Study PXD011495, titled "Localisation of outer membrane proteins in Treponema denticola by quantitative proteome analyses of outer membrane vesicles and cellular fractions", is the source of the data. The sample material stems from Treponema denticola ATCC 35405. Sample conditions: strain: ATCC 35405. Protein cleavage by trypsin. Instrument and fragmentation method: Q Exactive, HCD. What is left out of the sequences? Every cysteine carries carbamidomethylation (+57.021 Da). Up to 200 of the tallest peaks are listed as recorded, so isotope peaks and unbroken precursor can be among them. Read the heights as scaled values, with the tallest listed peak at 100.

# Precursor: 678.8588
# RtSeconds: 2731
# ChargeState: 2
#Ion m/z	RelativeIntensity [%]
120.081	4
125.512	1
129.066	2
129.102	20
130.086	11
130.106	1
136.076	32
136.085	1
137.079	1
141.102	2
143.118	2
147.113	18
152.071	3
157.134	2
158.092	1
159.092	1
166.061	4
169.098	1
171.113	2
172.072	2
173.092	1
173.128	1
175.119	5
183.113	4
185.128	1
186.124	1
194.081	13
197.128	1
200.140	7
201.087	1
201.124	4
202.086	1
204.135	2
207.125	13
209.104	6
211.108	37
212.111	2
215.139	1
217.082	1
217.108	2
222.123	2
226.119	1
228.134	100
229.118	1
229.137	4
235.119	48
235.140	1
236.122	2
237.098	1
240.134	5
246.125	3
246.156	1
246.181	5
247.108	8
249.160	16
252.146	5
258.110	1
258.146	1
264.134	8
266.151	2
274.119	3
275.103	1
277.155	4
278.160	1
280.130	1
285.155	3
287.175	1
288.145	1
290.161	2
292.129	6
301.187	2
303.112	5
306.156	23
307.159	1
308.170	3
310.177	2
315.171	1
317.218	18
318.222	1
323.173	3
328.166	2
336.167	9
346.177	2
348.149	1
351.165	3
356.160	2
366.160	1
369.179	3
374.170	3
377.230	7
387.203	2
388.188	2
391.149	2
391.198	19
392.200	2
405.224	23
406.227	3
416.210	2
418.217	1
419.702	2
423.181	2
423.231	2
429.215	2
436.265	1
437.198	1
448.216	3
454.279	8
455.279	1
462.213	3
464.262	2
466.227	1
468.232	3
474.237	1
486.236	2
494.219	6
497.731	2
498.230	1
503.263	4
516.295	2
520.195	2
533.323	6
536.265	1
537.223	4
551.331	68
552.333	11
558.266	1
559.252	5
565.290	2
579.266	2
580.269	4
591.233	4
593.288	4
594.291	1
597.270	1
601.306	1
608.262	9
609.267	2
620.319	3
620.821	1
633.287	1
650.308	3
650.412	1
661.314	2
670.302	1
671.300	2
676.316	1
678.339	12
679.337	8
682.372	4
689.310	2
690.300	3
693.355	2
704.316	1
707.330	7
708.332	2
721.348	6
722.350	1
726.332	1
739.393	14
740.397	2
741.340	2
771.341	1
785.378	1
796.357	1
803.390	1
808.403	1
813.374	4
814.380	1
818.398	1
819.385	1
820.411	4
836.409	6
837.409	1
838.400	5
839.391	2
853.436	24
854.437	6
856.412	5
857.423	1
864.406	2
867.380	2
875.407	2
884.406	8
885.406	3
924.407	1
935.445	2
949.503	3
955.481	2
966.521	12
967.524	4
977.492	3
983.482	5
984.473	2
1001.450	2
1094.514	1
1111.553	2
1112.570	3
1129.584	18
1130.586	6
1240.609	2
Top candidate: VQYLNGMPHAVK [near certain, 99%]
Chemical formula: C61H97N17O16S | Calculated monoisotopic mass: 1355.7020 Da | Matched intensity: 65% | Bond coverage: 10 of 11 | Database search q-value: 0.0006 | Organism: Treponema denticola | Observed mass: 1355.703 Da | Order not shown by the fragments: V1-Q2
Ions assigned: [(228.13, "b2"), (551.33, "y5"), (235.12, "PH internal"), (211.11, "b2-17"), (136.08, "imm(Y)"), (853.44, "y8"), (306.16, "PHA internal"), (405.22, "PHAV internal"), (129.10, "y1-18"), (391.20, "b3"), (1129.58, "y10"), (317.22, "y3"), (147.11, "y1"), (249.16, "YL-28 internal"), (739.39, "y7"), (207.13, "PH-28 internal"), (966.52, "y9"), (130.09, "y1-17"), (552.33, "y5 iso1"), (454.28, "y4"), (264.13, "QY-28 internal"), (200.14, "a2"), (209.10, "HA internal"), (854.44, "y8 iso1"), (836.41, "y8-17"), (1130.59, "y10 iso1"), (292.13, "QY internal"), (246.18, "y2"), (303.11, "NGM internal"), (967.52, "y9 iso1"), (229.14, "b2 iso1"), (682.37, "y6"), (277.16, "YL internal"), (308.17, "HAV internal"), (448.22, "YLNG internal"), (285.16, "LNG internal"), (406.23, "PHAV internal iso1"), (949.50, "y9-17"), (374.17, "b3-17"), (172.07, "NG internal"), (392.20, "b3 iso1"), (740.40, "y7 iso1"), (1240.61, "y11-17"), (423.18, "GMPH internal"), (236.12, "PH internal iso1"), (212.11, "b2-17 iso1"), (565.29, "y10^2"), (143.12, "AV-28 internal"), (171.11, "AV internal"), (307.16, "PHA internal iso1"), (455.28, "y4 iso1"), (366.16, "MPH internal"), (137.08, "imm(Y) iso1"), (837.41, "y8-17 iso1"), (1094.51, "b10-17"), (318.22, "y3 iso1"), (436.27, "y4-18"), (278.16, "YL internal iso1"), (437.20, "MPHA internal"), (130.11, "y1-18 iso1")]
Probably co-isolated: DIQEEKEEVPPASDSSFK (3+), giving b2 229.12, y6 670.30, y7 741.34, y8 838.40, y9 935.45, b8 1001.45